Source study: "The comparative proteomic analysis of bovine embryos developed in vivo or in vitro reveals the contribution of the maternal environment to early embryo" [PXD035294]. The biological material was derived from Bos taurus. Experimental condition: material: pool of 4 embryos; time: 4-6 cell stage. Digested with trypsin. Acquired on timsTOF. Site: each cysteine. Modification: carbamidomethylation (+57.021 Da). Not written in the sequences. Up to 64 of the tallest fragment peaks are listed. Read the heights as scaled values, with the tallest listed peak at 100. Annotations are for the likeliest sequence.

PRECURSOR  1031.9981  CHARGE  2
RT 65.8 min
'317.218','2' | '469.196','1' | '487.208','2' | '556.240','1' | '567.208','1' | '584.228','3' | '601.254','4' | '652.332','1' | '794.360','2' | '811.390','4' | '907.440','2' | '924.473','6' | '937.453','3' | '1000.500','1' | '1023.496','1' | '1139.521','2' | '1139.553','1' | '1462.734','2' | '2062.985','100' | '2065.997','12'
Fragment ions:
- 317.218: y3
- 469.196: b5-H2O
- 487.208: b5
- 584.228: b6-NH3
- 601.254: b6
- 652.332: y6
- 794.360: b8-NH3
- 811.390: b8
- 907.440: b9-NH3
- 924.473: b9
- 937.453: y9
- 1023.496: p-NH3++
- 1139.521: y11
- 1462.734: y14
- 2062.985: p
Match: VGDSQNPLLSDGDLSTM(ox)IGK
Estimated confidence: fairly confident
Mods: oxidation on M17
Calculated monoisotopic mass: 2061.9889 Da
Precursor error: -3.5 ppm
Matched intensity: 89%
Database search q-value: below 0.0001
Protein match: Transcription initiation factor IIB (GTF2B, Q2KIN8)
Position in protein: 67-86
Taxon: Bos taurus
Stretches of unproven order: V1-Q5, P7-L8, S10-D11, G12-L14, S15-M17, I18-K20